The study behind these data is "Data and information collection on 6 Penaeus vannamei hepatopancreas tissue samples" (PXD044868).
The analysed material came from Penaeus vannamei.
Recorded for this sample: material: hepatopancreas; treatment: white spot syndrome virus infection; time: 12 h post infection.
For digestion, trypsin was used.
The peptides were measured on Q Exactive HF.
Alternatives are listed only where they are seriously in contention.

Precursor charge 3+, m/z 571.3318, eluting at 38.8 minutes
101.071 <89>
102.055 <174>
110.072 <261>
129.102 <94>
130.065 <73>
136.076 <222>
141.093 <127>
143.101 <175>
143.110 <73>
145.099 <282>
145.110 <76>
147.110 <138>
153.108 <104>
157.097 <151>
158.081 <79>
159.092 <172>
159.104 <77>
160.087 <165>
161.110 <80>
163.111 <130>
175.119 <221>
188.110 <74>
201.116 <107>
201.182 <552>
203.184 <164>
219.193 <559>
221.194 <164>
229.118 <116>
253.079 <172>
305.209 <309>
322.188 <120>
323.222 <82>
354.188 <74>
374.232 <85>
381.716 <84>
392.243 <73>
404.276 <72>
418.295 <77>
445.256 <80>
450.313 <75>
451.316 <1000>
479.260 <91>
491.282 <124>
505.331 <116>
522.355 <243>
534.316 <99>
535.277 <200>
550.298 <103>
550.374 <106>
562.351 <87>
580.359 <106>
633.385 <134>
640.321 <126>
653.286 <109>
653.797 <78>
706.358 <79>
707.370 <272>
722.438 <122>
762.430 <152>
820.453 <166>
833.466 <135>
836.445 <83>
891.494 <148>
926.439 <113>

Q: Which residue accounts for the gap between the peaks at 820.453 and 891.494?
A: The spacing of 71.041 matches alanine (A), whose residue mass is 71.037.

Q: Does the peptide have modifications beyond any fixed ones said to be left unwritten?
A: The answer is yes: an iTRAQ 8-plex tag on the N-terminus, propionamide on C1 and an iTRAQ 8-plex tag on K10.

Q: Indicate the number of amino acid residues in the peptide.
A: It has 10 residues.

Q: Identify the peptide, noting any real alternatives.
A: [iTRAQ8plex]-C[Propionamide]VELAVGDVK[iTRAQ8plex] (90%)

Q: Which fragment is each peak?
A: 451.316 is y1 +K[iTRAQ8plex], 722.438 is y4 +GDV, 479.260 is b1 +[iTRAQ8plex]-C[Propionamide], 707.370 is b3 +VE, 820.453 is b4 +L, 891.494 is b5 +A, 102.055 is E immonium

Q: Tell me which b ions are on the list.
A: b1, b3, b4 and b5.

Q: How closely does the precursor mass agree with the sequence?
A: theoretical_mz=571.3339; error=-3.7 ppm.

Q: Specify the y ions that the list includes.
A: y1 and y4.

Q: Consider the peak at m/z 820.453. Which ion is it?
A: The identity of the m/z 820.453 peak is b4: the first 4 residues (CVEL), charge 1+.